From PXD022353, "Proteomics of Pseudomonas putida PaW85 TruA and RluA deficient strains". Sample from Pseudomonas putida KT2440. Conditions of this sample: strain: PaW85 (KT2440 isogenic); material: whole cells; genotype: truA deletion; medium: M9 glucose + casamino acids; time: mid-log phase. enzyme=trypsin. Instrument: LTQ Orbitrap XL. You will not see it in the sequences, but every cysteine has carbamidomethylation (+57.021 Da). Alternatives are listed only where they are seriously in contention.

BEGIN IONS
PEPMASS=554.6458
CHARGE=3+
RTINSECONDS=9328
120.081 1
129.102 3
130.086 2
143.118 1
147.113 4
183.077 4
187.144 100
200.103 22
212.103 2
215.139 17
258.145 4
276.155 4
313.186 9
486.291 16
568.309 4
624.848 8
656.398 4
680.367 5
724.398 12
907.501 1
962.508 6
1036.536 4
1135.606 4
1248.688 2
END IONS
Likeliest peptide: TIAQLVENHGLPIEK
Certainty: 0.99
Elemental formula: C74H124N20O23
Mass error: +0.5 ppm
Share of listed intensity explained: 94%
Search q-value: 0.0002
Source protein: Proline--tRNA ligase (proS, Q88NK2)
Protein positions: 262-276
What each peak is: y1 = 147.113; y2 = 276.155; y4 = 486.291; y6 = 656.398; y8 = 907.501; y9 = 1036.536; y10 = 1135.606; y10++ = 568.309; y11 = 1248.688; y11++ = 624.848; y13++ = 724.398; b2 = 215.139; y1-H2O = 129.102; y1-NH3 = 130.086; y2-H2O = 258.145; y12-NH3++ = 680.367; a2 = 187.144; int(AQ) = 200.103; int(IAQ) = 313.186